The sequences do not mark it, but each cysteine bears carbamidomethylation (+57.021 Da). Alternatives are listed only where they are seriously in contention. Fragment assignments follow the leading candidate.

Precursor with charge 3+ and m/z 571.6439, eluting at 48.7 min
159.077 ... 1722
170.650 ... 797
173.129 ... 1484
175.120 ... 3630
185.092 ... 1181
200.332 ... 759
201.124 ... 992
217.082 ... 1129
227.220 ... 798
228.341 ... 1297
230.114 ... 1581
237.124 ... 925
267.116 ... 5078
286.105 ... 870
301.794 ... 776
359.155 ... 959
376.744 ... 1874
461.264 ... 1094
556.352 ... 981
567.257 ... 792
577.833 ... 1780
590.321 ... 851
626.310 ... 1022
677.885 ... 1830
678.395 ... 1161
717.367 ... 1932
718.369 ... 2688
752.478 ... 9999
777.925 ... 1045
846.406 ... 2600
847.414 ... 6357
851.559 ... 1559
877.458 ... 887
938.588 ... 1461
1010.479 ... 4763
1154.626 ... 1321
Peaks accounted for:
- 159.08: b2
- 173.13: int(SI-CO)
- 175.12: y1
- 201.12: int(SI)
- 217.08: int(ES)
- 230.11: b3
- 359.16: b4
- 376.74: y7++
- 556.35: y5
- 577.83: y11++
- 677.89: y13++
- 752.48: y7
- 777.93: y15++
- 851.56: y8
- 938.59: y9
Best hit: SAAESISESVPVGPKVR [99%]
Elemental formula: C73H125N21O26
Theoretical neutral mass: 1711.9105 Da
Explained intensity: 46%
Bonds covered: 9 of 16
Organism: Mus musculus
Observed mass: 1711.910 Da

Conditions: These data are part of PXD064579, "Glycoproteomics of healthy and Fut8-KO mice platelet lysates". This sample is of Mus musculus origin. Sample conditions: material: platelet lysate; extract: HILIC glycopeptide enrichment of tryptic peptides. enzyme=trypsin. Tandem mass spectra were obtained on Orbitrap Exploris 480 by means of HCD fragmentation.